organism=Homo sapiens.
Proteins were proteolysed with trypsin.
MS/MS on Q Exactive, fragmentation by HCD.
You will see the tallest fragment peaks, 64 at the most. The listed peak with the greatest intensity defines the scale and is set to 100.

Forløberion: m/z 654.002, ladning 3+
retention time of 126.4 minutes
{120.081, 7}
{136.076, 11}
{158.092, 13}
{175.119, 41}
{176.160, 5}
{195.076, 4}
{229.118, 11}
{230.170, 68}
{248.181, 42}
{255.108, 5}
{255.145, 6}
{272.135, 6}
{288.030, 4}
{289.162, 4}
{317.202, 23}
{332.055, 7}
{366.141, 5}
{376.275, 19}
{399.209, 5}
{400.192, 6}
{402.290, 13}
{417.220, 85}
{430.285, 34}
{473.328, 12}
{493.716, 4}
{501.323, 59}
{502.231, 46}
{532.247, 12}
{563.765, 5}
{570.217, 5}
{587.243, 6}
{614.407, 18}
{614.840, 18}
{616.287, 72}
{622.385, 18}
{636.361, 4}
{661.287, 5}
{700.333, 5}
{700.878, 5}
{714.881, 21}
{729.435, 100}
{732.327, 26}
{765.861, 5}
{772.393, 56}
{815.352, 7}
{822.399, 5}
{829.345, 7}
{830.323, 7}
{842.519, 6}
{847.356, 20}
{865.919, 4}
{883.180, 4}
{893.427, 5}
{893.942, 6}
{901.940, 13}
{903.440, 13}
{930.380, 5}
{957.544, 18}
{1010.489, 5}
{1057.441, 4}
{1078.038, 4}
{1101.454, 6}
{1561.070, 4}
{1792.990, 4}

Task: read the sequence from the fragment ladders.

The uncharged mass of the precursor at m/z 654.002 (3+) is 1958.984 Da.

y series (read from the C-terminus; start 19.018, water plus a proton):
y1 175.119: +156.101 = R
y2 289.162: +114.043 = N
y3 417.220: +128.058 = Q
y4 532.247: +115.027 = D
y5 661.287: +129.040 = E
y6 732.327: +71.040 = A
y7 847.356: +115.029 = D
Going from the last y ion to the whole peptide (MH+): 1112.64 = a gap, not read here

b series, read from the N-terminus, starting from a proton (1.007):
b1 317.202: +316.195 = S with the terminal +229.16
b2 430.285: +113.083 = L/I
b3 501.323: +71.038 = A
b4 614.407: +113.084 = L/I
b5 729.435: +115.028 = D
b6 842.519: +113.084 = L/I
b7 957.544: +115.025 = D

The complement of y 847.356 lies 156.10 from b 957.544: R

The matching peptide is (+229.16)-SLALDIDRDAEDQNR; 1958.986 Da is its calculated mass. Telling L from I takes more than these masses.

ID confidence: very high
Annotation:
y(1)-NH3+ 158.09
y(1)+ 175.12
int(LD) 229.12
cleaved tag 230.17
y(2)-NH3+ 272.14
y(2)+ 289.16
b(1)+ 317.20
y(3)-H2O+ 399.21
y(3)-NH3+ 400.19
a(2)+ 402.29
y(3)+ 417.22
b(2)+ 430.29
a(3)+ 473.33
y(8)-NH3++ 493.72
b(3)+ 501.32
y(8)++ 502.23
y(4)+ 532.25
b(4)+ 614.41
b(9)++ 614.84
y(10)++ 616.29
y(5)+ 661.29
b(11)++ 714.88
b(5)+ 729.44
y(6)+ 732.33
y(13)++ 765.86
b(12)++ 772.39
y(14)++ 822.40
y(7)-H2O+ 829.35
y(7)-NH3+ 830.32
b(6)+ 842.52
y(7)+ 847.36
b(7)+ 957.54
y(9)-NH3+ 1101.45